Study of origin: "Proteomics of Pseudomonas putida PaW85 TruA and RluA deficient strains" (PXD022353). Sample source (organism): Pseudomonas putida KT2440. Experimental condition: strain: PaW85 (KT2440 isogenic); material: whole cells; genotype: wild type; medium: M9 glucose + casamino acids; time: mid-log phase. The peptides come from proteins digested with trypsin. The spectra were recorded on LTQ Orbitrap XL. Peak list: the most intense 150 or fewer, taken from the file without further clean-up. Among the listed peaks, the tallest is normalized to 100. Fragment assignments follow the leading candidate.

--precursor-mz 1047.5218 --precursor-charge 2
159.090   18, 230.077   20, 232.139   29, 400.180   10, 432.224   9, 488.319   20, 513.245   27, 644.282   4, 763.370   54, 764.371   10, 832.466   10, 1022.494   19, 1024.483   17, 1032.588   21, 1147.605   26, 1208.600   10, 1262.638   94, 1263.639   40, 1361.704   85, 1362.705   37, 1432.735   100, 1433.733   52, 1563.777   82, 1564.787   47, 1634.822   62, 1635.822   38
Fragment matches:
488.319,y(4)
832.466,y(7) +NMV
1032.588,y(9) +SI
1147.605,y(10) +D
1262.638,y(11) +D
1361.704,y(12) +V
1432.735,y(13) +A
1563.777,y(14) +M
1634.822,y(15) +A
513.245,b(6)-H2O
644.282,b(7)-H2O
1263.639,y(11) isotope
1362.705,y(12) isotope
1433.733,y(13) isotope
1564.787,y(14) isotope
1635.822,y(15) isotope
Proposed peptide: MGTGLAMAVDDSINMVSLLR
Est. probability: 90%
Mods: none
Chemical formula: C87H152N24O29S3
Error: -1.4 ppm
Share of listed intensity explained: 79%
Bond coverage: 9 of 19
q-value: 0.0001
Taxon: Pseudomonas putida
Neutral mass: 2093.029 Da
Order taken from the database: M1-L5, S12-I13, N14-V16, S17-R20